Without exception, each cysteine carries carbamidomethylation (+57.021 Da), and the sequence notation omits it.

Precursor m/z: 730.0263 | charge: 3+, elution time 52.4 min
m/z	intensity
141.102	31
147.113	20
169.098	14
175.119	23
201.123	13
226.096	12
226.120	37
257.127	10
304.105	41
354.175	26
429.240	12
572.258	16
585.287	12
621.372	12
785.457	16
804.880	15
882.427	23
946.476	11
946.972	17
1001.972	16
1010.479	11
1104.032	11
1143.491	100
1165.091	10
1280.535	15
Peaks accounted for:
| m/z | ion |
|---|---|
| 175.119 | y1 |
| 1143.491 | y9 |
| 572.258 | y9^2 |
| 1280.535 | y10 |
| 882.427 | y15^2 |
| 946.476 | y16^2 |
| 1010.479 | y17^2 |
| 169.098 | b2 |
| 1001.972 | y17-17^2 |
| 141.102 | a2 |
| 226.120 | int PQ |
| 354.175 | int PQQ |
| 946.972 | y16^2 iso1 |
Best candidate: APQQGVLTLHPCSYSTLCR
Probability: 0.90
Modifications: only the fixed ones | Theoretical neutral mass: 2187.0565 Da | Protein match: Laminin subunit alpha-5 (LAMA5, A0A3Q1MA79) | Taxon: Bos taurus | Precursor neutral mass: 2187.057 Da | Stretches of unproven order: A1-P2, G5-L9, P11-C18

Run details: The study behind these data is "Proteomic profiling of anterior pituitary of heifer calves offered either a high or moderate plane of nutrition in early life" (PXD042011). The sample was obtained from Bos taurus. Conditions of this sample: material: anterior pituitary; treatment: high plane of nutrition; time: 21 weeks of age. Peptides were produced with trypsin as the protease. MS/MS on Q Exactive HF, fragmentation by HCD.